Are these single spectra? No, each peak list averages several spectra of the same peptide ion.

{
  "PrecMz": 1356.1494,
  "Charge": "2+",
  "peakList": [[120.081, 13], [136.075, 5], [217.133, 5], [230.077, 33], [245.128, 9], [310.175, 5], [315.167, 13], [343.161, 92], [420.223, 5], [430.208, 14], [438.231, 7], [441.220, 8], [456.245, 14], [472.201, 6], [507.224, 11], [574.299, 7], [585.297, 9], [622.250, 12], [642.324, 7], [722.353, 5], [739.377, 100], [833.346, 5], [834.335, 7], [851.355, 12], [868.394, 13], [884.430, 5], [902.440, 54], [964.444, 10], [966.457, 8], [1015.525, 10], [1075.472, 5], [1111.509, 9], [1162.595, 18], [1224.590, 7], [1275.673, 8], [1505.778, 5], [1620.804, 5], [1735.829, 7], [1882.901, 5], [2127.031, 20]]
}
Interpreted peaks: 310.175 -> y2 +YK; 438.231 -> y3 +Q; 642.324 -> y5 +GF; 739.377 -> y6 +P; 902.440 -> y7 +Y; 1015.525 -> y8 +I; 1162.595 -> y9 +F; 1275.673 -> y10 +I; 1505.778 -> y12 +TQ[+0.9840]; 1620.804 -> y13 +D; 1735.829 -> y14 +D; 1882.901 -> y15 +F; 230.077 -> b2 +ND; 343.161 -> b3 +L; 456.245 -> b4 +I; 585.297 -> b5 +E; 2127.031 -> b18; 420.223 -> y3-H2O; 722.353 -> y6-NH3; 315.167 -> a3; 217.133 -> int. PF-CO; 245.128 -> int. PF; 430.208 -> int. PGFQ; 507.224 -> int. PFFD; 622.250 -> int. PFFDD; 120.081 -> Imm-F; 136.075 -> Imm-Y
Call: NDLIEPFFDDTQ[+0.9840]IFIYPGFQYK 99%
PTMs: deamidation on Q12
Chemical formula: C131H179N25O38
Calculated mass: 2710.2843 Da
Matched intensity: 83%
Backbone bonds with an ion: 17 of 21
Source protein: S-adenosylmethionine:tRNA ribosyltransferase-isomerase (queA, P0A7F9)
Protein's organism: Escherichia coli
Order taken from the database: N1-D2, P6-F7, T11-Q12, Y21-K22

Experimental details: Source organism: Escherichia coli. Fragmentation was carried out by HCD.